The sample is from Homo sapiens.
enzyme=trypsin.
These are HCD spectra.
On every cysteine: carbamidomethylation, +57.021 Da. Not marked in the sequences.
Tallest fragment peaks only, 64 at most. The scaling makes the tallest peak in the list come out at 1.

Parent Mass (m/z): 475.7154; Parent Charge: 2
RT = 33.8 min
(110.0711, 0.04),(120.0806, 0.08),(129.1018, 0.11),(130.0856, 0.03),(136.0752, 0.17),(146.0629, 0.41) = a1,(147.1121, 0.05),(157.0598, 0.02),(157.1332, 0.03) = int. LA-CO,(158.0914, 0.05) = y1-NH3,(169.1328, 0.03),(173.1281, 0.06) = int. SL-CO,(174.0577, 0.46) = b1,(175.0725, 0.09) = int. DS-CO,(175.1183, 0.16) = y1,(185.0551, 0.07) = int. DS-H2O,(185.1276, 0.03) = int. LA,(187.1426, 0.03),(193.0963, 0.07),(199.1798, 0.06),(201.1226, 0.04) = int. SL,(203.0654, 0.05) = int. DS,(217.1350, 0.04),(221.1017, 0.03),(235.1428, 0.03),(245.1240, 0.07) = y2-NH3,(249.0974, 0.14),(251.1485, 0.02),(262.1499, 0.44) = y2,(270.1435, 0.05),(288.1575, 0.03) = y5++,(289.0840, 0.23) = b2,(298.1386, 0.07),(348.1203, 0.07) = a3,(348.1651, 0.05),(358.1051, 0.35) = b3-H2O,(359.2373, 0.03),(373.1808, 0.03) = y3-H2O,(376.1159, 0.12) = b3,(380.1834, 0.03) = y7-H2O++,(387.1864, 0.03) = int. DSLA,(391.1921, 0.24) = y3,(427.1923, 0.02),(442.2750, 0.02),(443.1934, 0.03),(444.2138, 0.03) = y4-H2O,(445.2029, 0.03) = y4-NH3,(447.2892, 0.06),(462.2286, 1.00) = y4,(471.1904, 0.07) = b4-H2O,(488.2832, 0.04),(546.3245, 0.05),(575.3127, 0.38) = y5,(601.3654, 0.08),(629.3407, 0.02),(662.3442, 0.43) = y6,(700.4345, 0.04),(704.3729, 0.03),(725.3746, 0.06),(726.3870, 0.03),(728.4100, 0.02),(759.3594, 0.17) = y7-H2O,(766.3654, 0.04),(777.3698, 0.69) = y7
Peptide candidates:
- (ac)-MDSLAESR - high, 99%
Elemental formula: C37H63N11O16S; Calculated mass: 949.4175 Da; Error: -1.3 ppm; Intensity explained: 78%; Bond coverage: 7 of 7; Taxon: Homo sapiens; Observed mass: 949.416 Da; Order not shown by the fragments: none